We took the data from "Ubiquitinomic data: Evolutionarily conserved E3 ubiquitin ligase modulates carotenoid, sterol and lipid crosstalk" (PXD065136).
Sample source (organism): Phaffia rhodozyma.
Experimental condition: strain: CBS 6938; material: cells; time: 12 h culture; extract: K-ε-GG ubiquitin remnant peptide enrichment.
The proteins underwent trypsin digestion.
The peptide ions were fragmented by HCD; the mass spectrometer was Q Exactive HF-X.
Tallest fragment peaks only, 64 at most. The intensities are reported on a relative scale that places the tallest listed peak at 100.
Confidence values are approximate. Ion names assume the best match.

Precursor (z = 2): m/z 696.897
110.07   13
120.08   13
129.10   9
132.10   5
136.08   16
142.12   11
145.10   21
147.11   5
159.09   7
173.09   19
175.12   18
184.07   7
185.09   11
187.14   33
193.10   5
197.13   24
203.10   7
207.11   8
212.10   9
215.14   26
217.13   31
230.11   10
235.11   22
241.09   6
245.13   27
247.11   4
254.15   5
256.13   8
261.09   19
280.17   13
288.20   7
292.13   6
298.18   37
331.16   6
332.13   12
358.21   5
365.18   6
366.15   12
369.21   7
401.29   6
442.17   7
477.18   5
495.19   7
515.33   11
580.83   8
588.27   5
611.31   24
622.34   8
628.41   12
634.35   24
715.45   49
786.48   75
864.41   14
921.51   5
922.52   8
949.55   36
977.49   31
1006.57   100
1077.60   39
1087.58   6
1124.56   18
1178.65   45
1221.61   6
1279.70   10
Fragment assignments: 1006.57 (y9), 786.48 (y7), 715.45 (y6), 1178.65 (y11), 1077.60 (y10), 298.18 (b3-18), 949.55 (y8), 187.14 (a2), 215.14 (b2), 197.13 (b2-18), 235.11 (YA internal), 145.10 (TA-28 internal), 173.09 (TA internal), 175.12 (y1), 136.08 (immonium Y), 628.41 (y5), 185.09 (TT-18 internal), 515.33 (y4), 230.11 (TAG internal), 1279.70 (y12), 212.10 (TAG-18 internal), 207.11 (YA-28 internal), 580.83 (y11-18^2+), 369.21 (b4-18), 203.10 (TT internal), 288.20 (y2), 331.16 (TTAG internal), 1087.58 (b11-18), 292.13 (AGY internal), 401.29 (y3)
Interpretation: ITTAGYASLNLIR (confidence 0.99)
Modified residues: none | Theoretical neutral mass: 1391.7773 Da | Bonds covered: 12 of 12 | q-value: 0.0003 | Measured neutral mass: 1391.779 Da | Order not shown by the fragments: none